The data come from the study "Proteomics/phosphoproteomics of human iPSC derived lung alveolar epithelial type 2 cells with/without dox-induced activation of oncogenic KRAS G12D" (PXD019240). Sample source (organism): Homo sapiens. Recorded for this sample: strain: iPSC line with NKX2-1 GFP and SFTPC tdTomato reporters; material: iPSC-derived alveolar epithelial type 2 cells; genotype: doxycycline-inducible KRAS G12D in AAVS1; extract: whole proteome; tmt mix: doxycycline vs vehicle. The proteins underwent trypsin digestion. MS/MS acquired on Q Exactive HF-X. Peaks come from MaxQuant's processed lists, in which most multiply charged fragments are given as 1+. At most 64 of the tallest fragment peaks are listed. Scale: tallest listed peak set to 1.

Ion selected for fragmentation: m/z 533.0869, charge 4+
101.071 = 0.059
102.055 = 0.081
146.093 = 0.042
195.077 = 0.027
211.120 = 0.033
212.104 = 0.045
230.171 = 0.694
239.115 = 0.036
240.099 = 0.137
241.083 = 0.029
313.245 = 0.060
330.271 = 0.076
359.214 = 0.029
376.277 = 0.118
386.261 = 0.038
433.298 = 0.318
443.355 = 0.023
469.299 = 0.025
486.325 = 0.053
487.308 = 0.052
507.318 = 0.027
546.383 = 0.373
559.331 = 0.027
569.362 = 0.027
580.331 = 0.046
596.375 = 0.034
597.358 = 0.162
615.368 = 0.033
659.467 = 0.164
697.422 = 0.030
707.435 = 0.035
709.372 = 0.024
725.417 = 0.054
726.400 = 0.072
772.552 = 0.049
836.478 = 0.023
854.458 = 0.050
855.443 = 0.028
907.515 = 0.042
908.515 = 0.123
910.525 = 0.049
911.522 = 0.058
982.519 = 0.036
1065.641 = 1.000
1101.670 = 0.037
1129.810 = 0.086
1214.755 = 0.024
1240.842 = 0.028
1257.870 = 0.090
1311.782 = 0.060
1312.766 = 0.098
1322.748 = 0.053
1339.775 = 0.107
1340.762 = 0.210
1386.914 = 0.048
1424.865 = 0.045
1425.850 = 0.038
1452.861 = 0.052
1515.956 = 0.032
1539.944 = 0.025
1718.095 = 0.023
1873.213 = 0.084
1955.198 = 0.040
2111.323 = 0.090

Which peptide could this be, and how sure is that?
QQK(tmt)EEQK(tmt)IILGK(tmt) (confidence 99%)

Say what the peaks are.
  376.277 y1
  433.298 y2
  546.383 y3
  659.467 y4
  772.552 y5
  1129.810 y6
  1257.870 y7
  1386.914 y8
  1515.956 y9
  1873.213 y10
  1240.842 y7-NH3
  239.115 b2-H2O
  240.099 b2-NH3
  596.375 b3-H2O
  597.358 b3-NH3
  725.417 b4-H2O
  726.400 b4-NH3
  854.458 b5-H2O
  855.443 b5-NH3
  982.519 b6-H2O
  1339.775 b7-H2O
  1340.762 b7-NH3
  1452.861 b8-H2O
  101.071 a1
  469.299 internal-K(tmt)E-H2O
  486.325 internal-QK(tmt)
  487.308 internal-K(tmt)E
  615.368 internal-QK(tmt)E
  102.055 immonium E
  230.171 cleaved tag